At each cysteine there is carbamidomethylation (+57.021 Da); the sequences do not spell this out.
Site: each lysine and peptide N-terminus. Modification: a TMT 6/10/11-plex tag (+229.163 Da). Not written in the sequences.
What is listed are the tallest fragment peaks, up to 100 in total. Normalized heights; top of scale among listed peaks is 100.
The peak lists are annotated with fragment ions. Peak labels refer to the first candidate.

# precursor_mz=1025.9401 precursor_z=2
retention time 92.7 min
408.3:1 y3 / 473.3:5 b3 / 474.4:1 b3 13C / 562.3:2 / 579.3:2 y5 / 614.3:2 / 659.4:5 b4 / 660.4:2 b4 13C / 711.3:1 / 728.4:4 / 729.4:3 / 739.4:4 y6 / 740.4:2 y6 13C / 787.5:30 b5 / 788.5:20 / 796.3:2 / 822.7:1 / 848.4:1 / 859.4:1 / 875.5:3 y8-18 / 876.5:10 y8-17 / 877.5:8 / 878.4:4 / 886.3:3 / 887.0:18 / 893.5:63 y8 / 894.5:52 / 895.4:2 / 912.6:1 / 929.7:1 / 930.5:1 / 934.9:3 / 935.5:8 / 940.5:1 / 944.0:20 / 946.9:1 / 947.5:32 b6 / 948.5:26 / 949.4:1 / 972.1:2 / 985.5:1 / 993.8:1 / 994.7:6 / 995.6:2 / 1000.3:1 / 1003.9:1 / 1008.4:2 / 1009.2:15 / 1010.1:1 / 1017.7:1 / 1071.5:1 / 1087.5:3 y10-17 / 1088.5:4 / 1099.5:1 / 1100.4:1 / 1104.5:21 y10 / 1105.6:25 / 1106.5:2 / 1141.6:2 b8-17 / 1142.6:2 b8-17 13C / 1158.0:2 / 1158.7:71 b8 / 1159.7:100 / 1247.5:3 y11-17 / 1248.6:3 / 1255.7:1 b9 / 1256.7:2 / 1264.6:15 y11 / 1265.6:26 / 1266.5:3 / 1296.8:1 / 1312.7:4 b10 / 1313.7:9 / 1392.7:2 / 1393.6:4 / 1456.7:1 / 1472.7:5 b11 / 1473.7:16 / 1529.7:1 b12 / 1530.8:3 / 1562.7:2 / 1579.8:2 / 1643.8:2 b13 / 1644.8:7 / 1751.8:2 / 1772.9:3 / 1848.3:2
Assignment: AGDWQCPNPGCGNQNF (confidence 0.99)
Formula: C83[13C]4H124N25[15N]O28S2
Mass error: +1.6 ppm
Share of listed intensity explained: 40%
From protein: RNA-binding protein EWS (EWSR1, Q01844)
Residues: 519-534
Neutral mass: 2049.866 Da
Termini: one end was not made by the enzyme
Residues the ladder does not order: A1-D3, P7-N8, Q14-F16

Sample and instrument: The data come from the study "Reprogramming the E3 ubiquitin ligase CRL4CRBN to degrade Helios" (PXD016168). Organism(s): Homo sapiens. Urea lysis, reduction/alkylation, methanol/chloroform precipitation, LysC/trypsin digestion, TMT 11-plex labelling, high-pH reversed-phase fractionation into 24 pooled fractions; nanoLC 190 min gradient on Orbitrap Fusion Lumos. Conditions of this sample: run type: fraction series; strain: Jurkat; material: cells; health: T-cell acute lymphoblastic leukemia cell line; time: 4 hours; tmt channels: vehicle (DMSO) x3, ALV1 1 µM, ALV2 1 µM; fraction: 17. Digested with trypsin. Instrument and fragmentation method: Orbitrap Fusion Lumos, CID. Low-resolution MS/MS; allow 0.5 m/z on fragment masses.